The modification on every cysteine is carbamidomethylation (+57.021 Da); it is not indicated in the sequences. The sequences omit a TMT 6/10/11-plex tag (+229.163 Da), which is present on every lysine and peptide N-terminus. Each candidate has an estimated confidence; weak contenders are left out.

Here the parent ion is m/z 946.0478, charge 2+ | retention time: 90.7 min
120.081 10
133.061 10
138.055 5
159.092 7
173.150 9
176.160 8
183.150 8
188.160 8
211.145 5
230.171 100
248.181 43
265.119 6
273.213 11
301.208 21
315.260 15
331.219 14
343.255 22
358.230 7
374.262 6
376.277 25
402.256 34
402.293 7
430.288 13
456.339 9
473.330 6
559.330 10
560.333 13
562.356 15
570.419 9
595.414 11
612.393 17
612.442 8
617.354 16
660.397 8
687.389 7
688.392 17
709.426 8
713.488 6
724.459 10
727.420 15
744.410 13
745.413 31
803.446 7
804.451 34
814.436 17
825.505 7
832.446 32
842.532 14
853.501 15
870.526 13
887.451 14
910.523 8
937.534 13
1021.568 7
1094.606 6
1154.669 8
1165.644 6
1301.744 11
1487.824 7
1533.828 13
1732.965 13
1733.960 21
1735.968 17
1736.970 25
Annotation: 120.081 F immonium, 159.092 W immonium, 230.171 whole tag, 315.260 a1, 343.255 b1, 376.277 y1, 456.339 b2, 562.356 y2, 595.414 b3-NH3, 612.442 b3, 709.426 y3, 724.459 b4-NH3, 842.532 a5, 853.501 b5-NH3, 870.526 b5, 910.523 b6-NH3, 937.534 parent-NH3++, 1021.568 y7, 1094.606 b8-NH3, 1165.644 b9-NH3
Ranked matches:
* ILREEGPSAFWK	0.99
Mods: only the fixed ones | Molecular formula: C83[13C]8H141N19[15N]2O22 | Calculated mass: 1890.0769 Da | Precursor mass error: +2.2 ppm | Protein: Electrogenic aspartate/glutamate antiporter SLC25A12, mitochondrial (Slc25a12, Q8BH59) | Protein positions: 567-578 | Precursor neutral mass: 1890.081 Da

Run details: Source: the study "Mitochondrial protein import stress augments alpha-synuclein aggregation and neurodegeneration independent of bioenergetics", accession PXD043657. In terms of species, the sample is from Mus musculus. Digestion was done with trypsin. What were the spectra measured on? Orbitrap Fusion Lumos.